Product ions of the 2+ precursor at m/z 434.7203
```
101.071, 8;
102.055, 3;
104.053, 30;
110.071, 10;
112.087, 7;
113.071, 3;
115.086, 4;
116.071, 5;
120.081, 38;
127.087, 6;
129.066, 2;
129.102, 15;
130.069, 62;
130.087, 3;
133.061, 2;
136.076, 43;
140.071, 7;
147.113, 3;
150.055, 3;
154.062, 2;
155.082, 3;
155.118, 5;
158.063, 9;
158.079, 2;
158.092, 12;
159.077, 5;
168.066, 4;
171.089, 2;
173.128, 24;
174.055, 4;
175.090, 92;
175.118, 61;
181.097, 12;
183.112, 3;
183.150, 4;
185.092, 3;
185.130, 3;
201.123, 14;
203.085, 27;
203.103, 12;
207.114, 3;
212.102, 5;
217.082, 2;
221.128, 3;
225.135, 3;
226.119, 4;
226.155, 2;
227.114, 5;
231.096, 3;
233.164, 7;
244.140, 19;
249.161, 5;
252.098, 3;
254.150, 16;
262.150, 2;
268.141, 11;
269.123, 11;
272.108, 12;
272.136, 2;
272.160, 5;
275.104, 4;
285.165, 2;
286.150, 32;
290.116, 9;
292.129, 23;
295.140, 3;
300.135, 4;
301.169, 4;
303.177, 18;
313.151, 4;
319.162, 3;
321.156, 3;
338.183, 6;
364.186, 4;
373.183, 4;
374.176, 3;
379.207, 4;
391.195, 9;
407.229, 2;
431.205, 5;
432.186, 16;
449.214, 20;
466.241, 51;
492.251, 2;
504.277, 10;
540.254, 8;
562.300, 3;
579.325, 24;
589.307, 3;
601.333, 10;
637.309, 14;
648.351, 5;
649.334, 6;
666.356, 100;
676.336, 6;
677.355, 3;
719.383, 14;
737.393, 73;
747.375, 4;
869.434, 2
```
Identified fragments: y1 +R (175.118) | y2 +Q (303.177) | y3 +Y (466.241) | y4 +L (579.325) | y5 +S (666.356) | y6 +A (737.393) | b2 +MA (203.085) | b3 +S (290.116) | y1-NH3 (158.092) | y2-H2O (285.165) | y2-NH3 (286.150) | y3-NH3 (449.214) | y4-NH3 (562.300) | y5-H2O (648.351) | y5-NH3 (649.334) | y6-H2O (719.383) | b3-H2O (272.108) | a2 (175.090) | int. AS (159.077) | int. SL-CO (173.128) | int. SL-H2O (183.112) | int. SL (201.123) | int. ASL-H2O (254.150) | int. ASL (272.160) | int. YQ (292.129) | int. SLY (364.186) | imm Q (101.071) | imm M (104.053) | imm R-NH3 (112.087) | imm Y (136.076)
Top hit: MASLYQR (99%)
Mods: none
Cleavages seen: 6 of 6
Neutral mass: 867.426 Da
Stretches of unproven order: none

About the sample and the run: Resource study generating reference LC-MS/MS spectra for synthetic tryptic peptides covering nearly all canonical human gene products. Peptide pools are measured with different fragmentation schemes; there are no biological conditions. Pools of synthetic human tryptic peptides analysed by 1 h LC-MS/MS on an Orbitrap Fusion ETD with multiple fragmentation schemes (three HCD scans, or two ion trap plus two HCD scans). Sample conditions: run type: standard. Dissociation method: HCD. Source: synthetic peptides.